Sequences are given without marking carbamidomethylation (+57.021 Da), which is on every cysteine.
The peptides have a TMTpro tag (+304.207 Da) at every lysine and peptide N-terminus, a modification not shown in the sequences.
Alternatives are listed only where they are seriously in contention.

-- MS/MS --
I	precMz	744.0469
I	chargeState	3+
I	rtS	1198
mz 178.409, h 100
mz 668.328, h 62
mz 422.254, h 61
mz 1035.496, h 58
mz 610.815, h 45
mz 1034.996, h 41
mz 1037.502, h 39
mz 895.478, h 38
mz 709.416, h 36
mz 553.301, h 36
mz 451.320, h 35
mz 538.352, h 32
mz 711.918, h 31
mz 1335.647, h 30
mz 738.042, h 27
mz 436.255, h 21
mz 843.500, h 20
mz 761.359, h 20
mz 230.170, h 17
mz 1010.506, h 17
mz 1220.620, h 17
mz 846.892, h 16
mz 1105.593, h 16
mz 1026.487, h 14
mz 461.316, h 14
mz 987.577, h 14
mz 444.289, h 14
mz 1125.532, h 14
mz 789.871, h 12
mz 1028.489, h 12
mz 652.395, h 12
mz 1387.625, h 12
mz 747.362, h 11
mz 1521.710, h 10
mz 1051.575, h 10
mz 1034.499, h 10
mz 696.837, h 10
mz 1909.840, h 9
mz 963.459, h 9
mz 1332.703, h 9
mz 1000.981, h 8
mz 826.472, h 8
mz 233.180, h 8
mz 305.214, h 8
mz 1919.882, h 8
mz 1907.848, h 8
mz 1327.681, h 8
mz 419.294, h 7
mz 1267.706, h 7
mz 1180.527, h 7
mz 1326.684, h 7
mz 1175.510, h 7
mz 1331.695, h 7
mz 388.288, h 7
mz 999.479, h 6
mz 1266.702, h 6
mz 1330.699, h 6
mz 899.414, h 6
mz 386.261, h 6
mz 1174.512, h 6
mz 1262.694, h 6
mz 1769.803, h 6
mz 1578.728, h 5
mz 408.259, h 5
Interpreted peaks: 451.320 (y(1)), 538.352 (y(2)), 652.395 (y(3)), 709.416 (y(4)), 895.478 (y(6)), 1010.506 (y(7)), 1125.532 (y(8)), 1387.625 (y(10)), 1769.803 (y(14)), 461.316 (b(1)), 843.500 (b(5)), 422.254 (b(5)++), 1105.593 (b(7)), 553.301 (b(7)++), 1220.620 (b(8)), 610.815 (b(8)++), 1335.647 (b(9)), 668.328 (b(9)++), 696.837 (b(10)++), 1521.710 (b(11)), 761.359 (b(11)++), 1578.728 (b(12)), 789.871 (b(12)++), 846.892 (b(13)++), 826.472 (b(5)-NH3), 738.042 (prec-H2O+++), 305.214 (tag ion)
Leading candidate: RPGLDFDDDGEGNSK
Confidence in the match: 99%
PTMs: only the fixed ones | Calculated monoisotopic mass: 2229.1159 Da | Intensity explained: 53% | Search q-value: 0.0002 | Precursor neutral mass: 2229.119 Da | Order not fixed by the main ion series: P2-D5, F6-D7

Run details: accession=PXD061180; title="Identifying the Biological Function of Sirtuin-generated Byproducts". In terms of species, the sample is from Homo sapiens. Sample details: strain: HCT116; material: cell lysate; extract: soluble fraction after 48-58 °C heat gradient; multiplexed treatments: water control, O-acetyl-ADP-ribose, ADP-ribose, nicotinamide, NAD, AMP (1 mM each). Digestion was done with trypsin. The fragmentation method was HCD, and the measurements were made on Orbitrap Fusion Lumos.